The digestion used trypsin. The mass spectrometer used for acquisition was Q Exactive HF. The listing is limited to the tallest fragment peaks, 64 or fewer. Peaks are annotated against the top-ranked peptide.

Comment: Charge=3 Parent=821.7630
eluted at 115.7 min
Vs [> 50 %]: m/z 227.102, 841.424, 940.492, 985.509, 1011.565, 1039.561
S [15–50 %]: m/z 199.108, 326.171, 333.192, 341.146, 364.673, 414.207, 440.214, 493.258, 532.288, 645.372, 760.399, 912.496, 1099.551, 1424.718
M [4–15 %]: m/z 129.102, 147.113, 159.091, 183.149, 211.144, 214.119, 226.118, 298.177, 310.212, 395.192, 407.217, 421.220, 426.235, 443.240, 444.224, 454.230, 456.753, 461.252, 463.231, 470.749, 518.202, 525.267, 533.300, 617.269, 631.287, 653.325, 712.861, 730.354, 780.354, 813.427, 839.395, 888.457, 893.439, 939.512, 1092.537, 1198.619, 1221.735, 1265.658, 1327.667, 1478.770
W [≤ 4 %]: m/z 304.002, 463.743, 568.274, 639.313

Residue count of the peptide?
It has 21 residues.

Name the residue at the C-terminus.
Residue: lysine (K).

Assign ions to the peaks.
147.113: y1 | 333.192: y2 | 461.252: y3 | 532.288: y4 | 645.372: y5 | 760.399: y6 | 888.457: y7 | 985.509: y8 | 493.258: y8^2 | 1099.551: y9 | 1198.619: y10 | 1327.667: y11 | 1424.718: y12 | 712.861: y12^2 | 518.202: b4 | 631.287: b5 | 364.673: b6^2 | 841.424: b7 | 421.220: b7^2 | 940.492: b8 | 470.749: b8^2 | 1039.561: b9 | 1265.658: b11 | 1478.770: b13 | 129.102: y1-H2O | 443.240: y3-H2O | 444.224: y3-NH3 | 813.427: a7 | 912.496: a8 | 1011.565: a9 | 183.149: int(IP-CO) | 199.108: int(PE-CO) | 211.144: int(IP) | 214.119: int(VN) | 226.118: int(PQ) | 227.102: int(PE) | 310.212: int(PLV) | 326.171: int(DIP) | 341.146: int(PQD) | 440.214: int(PEVN) | 454.230: int(PQDI) | 525.267: int(PQDIA) | 653.325: int(PQDIAQ) | 159.091: W immonium

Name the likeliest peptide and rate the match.
MDRDIPLVVPEVNPQDIAQWK
Estimated confidence: 99%

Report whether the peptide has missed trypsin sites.
Number missed: 1, directly after R3.